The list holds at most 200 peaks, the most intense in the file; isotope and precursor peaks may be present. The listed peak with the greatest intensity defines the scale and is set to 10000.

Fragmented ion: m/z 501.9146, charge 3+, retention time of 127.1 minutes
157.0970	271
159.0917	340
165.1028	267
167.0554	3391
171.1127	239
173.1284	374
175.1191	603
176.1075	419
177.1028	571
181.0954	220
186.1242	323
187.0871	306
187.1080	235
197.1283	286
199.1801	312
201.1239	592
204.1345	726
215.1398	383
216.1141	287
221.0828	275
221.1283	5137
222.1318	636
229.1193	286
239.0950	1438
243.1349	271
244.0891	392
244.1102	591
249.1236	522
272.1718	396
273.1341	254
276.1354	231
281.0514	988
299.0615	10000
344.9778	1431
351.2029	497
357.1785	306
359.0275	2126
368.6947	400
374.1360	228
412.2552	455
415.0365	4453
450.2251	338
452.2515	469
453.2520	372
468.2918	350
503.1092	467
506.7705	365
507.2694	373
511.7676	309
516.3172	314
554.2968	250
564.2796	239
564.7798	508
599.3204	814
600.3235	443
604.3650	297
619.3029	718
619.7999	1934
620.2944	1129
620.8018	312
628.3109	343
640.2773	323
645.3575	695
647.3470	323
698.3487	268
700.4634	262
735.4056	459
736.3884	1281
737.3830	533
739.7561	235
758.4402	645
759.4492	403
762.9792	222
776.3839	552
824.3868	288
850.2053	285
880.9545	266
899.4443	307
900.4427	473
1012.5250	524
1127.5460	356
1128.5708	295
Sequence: TFQDLYHFTFGK
Posterior probability: 99%
Calculated monoisotopic mass: 1502.7194 Da | Precursor mass error: +1.7 ppm | Explained intensity: 29% | Bond coverage: 9 of 11 | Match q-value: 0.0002 | Source protein: Nitroreductase domain-containing protein (aq_922, O67067) | Location: 506-517 | Precursor neutral mass: 1502.722 Da | Order not shown by the fragments: T1-F2, G11-K12
Ions assigned: y3^2 at 176.1075 | y2-H2O at 186.1242 | y2-NH3 at 187.1080 | y2 at 204.1345 | a2 at 221.1283 | a2 M+1 at 222.1318 | b2 at 249.1236 | y3 at 351.2029 | int QDL at 357.1785 | y6^2 at 368.6947 | y7^2 at 450.2251 | y4 at 452.2515 | y8^2 at 506.7705 | y8^2 M+1 at 507.2694 | y9^2 at 564.2796 | y5 at 599.3204 | y5 M+1 at 600.3235 | y10-H2O^2 at 619.3029 | y10-NH3^2 at 619.7999 | y10^2 at 628.3109 | y6 at 736.3884 | y7 at 899.4443 | y8 at 1012.5250 | y9 at 1127.5460

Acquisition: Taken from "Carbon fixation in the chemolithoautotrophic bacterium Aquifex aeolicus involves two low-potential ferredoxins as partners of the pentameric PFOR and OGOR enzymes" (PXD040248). The analysed material came from Aquifex aeolicus. Recorded for this sample: strain: VF5; material: cells; medium: SME mineral medium with H2/CO2 and thiosulfate; time: late exponential phase; extract: soluble fraction. Peptides were generated by digestion with trypsin. Peptides were fragmented with HCD and the spectra were recorded on Q Exactive.